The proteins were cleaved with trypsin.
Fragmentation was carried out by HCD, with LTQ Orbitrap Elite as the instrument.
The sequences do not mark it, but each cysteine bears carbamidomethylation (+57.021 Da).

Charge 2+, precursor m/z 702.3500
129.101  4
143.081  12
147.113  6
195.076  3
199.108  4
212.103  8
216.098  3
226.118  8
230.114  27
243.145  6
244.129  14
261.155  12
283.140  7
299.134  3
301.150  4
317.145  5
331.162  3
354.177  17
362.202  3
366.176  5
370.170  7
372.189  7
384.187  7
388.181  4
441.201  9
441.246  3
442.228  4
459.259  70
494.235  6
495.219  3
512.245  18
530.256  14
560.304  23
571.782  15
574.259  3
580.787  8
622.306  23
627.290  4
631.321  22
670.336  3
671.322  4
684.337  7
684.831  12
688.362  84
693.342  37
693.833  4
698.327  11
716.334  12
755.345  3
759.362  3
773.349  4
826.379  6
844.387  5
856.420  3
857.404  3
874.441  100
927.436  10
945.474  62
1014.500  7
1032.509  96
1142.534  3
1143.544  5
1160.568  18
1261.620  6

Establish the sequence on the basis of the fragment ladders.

The precursor ion (m/z 702.3500, charge 2+) has a neutral mass of 1402.685 Da.

y ions, from the C-terminus, starting at water plus a proton (19.018):
y1 147.113: +128.095 = K
y2 261.155: +114.042 = N
y3 362.202: +101.047 = T
y4 459.259: +97.057 = P
y5 560.304: +101.045 = T
y ion 688.362: +128.058 = a gap that fits Q, or A + G (order open)
y ion 874.441: +186.079 = W
y ion 945.474: +71.033 = A
y ion 1032.509: +87.035 = S
y ion 1160.568: +128.059 = Q
y ion 1261.620: +101.052 = T
Last y ion to MH+: 142.07 = a gap consistent with A + A

Take a proton (1.007) as the start and read the b series from the N-terminus:
b2 143.081: +142.074 = a gap consistent with A + A
b3 244.129: +101.048 = T
b4 372.189: +128.060 = Q
b6 530.256: +158.067 = a gap that fits A + S, or G + T (order open)
b7 716.334: +186.078 = W
b8 773.349: +57.015 = G
b9 844.387: +71.038 = A
b ion 1143.544: +299.157 = a gap that fits L/I + W (order open)
Last b -> MH+ - H2O (whole peptide): 242.14 = a gap that fits E + L/I, or K + N (order open)

That gives <gap 142.074>TQSAWGATPTNK; these steps do not settle the rest.

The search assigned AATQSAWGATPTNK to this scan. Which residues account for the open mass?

The gap of 142.074 is AA, calculated 142.074.
The whole peptide comes to 1402.684 Da, against 1402.685 measured.

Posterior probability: 99%
Fragment annotation: y1-H2O 129.101, b2 143.081, y1 147.113, int(TP) 199.108, int(TQ-H2O) 212.103, int(QS) 216.098, b3-H2O 226.118, int(TQ) 230.114, y2-H2O 243.145, b3 244.129, y2 261.155, int(ATQ-H2O) 283.140, int(TQS-H2O) 299.134, int(ATQ) 301.150, int(TQS) 317.145, b4-H2O 354.177, y3 362.202, b4 372.189, int(ATQS) 388.181, y4-H2O 441.246, y4-NH3 442.228, y4 459.259, b6-H2O 512.245, b6 530.256, y5 560.304, y11-H2O++ 571.782, y11++ 580.787, y12-H2O++ 622.306, y7 688.362, p-H2O++ 693.342, p-NH3++ 693.833, b7-H2O 698.327, b7 716.334, b8-H2O 755.345, b8 773.349, b9-H2O 826.379, b9 844.387, y8 874.441, b10-H2O 927.436, y9 945.474, y10-H2O 1014.500, y10 1032.509, b12 1143.544, y11 1160.568, y12 1261.620